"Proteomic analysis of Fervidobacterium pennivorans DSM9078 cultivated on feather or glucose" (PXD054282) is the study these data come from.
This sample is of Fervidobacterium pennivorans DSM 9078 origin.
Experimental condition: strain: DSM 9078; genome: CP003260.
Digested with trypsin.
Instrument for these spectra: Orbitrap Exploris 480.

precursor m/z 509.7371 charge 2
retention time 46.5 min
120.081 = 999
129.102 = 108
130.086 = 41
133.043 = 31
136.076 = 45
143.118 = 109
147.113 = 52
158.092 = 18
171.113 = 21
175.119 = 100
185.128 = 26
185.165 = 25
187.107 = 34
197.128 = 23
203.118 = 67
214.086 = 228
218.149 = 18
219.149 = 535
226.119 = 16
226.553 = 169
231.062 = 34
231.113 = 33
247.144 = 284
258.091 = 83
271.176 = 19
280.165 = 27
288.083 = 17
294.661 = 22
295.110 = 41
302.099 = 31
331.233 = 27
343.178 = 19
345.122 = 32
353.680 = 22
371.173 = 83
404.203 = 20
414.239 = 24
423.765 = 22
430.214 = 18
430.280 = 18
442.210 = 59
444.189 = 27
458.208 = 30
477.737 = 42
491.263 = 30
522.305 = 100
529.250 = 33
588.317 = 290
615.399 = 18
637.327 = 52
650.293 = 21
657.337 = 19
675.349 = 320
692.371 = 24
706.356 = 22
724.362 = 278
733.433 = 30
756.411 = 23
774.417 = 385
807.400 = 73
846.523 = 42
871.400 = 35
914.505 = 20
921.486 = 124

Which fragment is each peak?
175.119 (y1 +R), 522.305 (y4 +SFI), 637.327 (y5 +D), 724.362 (y6 +S), 871.400 (y7 +M[+15.9949]), 295.110 (b2 +FM[+15.9949]), 158.092 (y1-NH3), 271.176 (y2-NH3), 706.356 (y6-H2O), 353.680 (y6-H2O++), 807.400 (y7-CH4SO), 231.113 (b2-CH4SO), 477.737 (parent-CH4SO++), 120.081 (immonium F)

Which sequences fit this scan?
FM[+15.9949]SDSFIR (99%)

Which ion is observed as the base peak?
At m/z 120.081 the ion is immonium F, which denotes the immonium ion of phenylalanine.